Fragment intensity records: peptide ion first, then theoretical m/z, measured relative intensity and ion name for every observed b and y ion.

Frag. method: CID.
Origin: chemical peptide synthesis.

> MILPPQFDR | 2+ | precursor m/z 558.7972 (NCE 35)
245.132, 0.31 b2
331.666, 0.04 y5++
358.216, 0.30 b3
380.193, 0.68 y6++
437.214, 0.37 y3
455.269, 0.01 b4
662.326, 0.06 y5
759.378, 1.00 y6
872.462, 0.31 y7

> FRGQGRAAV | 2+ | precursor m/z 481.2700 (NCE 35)
189.123, 0.06 y2
245.132, 0.08 b4++
260.160, 0.02 y3
304.177, 0.27 b2
351.693, 0.54 b6++
361.198, 0.09 b3
387.212, 0.15 b7++
407.736, 0.09 y8++
416.262, 0.03 y4
422.730, 0.41 b8++
473.283, 0.64 y5
489.257, 0.05 b4
546.278, 0.04 b5
601.342, 0.09 y6
658.363, 1.00 y7

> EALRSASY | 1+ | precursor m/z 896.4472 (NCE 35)
269.113, 0.01 y2
314.171, 0.01 b3
340.150, 0.03 y3
427.182, 0.05 y4
470.272, 0.36 b4
557.304, 0.12 b5
583.283, 0.14 y5
628.341, 0.10 b6
696.367, 0.12 y6
715.373, 0.62 b7
767.405, 1.00 y7